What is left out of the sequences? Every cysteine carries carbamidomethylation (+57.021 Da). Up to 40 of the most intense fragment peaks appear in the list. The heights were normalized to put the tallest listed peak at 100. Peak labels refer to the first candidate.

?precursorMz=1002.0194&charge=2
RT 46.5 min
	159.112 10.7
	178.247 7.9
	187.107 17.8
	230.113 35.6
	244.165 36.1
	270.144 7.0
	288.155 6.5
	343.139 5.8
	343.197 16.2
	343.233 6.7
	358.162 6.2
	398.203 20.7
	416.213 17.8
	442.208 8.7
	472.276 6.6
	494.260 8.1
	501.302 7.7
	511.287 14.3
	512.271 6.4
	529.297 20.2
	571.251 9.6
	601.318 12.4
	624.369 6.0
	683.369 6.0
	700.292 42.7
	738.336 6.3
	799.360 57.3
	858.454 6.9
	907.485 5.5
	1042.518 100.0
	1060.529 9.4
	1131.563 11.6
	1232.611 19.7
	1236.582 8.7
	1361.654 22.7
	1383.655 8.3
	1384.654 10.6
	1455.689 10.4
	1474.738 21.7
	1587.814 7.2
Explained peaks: 244.165 [y2], 343.233 [y3], 472.276 [y4], 601.318 [y5], 858.454 [y8], 1060.529 [y9], 1131.563 [y10], 1361.654 [y12], 1474.738 [y13], 1587.814 [y14], 187.107 [b2], 288.155 [b3], 416.213 [b4], 529.297 [b5], 1232.611 [b11], 1042.518 [y9-18], 270.144 [b3-18], 398.203 [b4-18], 511.287 [b5-18], 512.271 [b5-17], 624.369 [b6-18], 159.112 [a2], 501.302 [a5], 230.113 [int TQ], 343.197 [int TQI], 358.162 [int VEE]
Ranked matches:
#1 SVTQILETAW(+15.99)SAVEEVPK (confidence 75%)
Neutral mass: 2002.024 Da

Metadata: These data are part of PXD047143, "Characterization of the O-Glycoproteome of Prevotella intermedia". Taxon: Prevotella intermedia ATCC 25611 = DSM 20706. Cells lysed and fractionated; SDS-PAGE into 12 gel segments, in-gel trypsin digestion; Dionex UHPLC with Orbitrap Fusion Lumos, FAIMS, HCD/CID/ETD/EThcD. The sample: strain: ATCC 25611. The proteins underwent trypsin digestion. The mass spectrometer was Orbitrap Fusion Lumos.